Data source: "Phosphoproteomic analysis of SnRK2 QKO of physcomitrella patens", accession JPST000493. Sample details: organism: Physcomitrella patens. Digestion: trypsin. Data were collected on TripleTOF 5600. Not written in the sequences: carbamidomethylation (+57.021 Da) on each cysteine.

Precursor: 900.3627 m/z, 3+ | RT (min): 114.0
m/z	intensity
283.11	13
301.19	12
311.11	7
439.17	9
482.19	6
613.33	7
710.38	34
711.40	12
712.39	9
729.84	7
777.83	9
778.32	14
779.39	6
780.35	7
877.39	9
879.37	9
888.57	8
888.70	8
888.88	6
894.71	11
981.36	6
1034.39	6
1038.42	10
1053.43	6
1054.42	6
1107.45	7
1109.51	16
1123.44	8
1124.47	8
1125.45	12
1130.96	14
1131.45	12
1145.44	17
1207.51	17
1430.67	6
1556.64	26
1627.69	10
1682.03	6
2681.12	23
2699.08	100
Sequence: M[Oxidation]YQGAGGDMDGAMDDDAPAPSGGSGAGPK 60%
Observed mass: 2698.066 Da
Peak annotations: 283.11 = a2 | 301.19 = y3 | 311.11 = b2 | 439.17 = b3 | 1038.42 = y23^2 | 1130.96 = y26^2 | 2699.08 = prec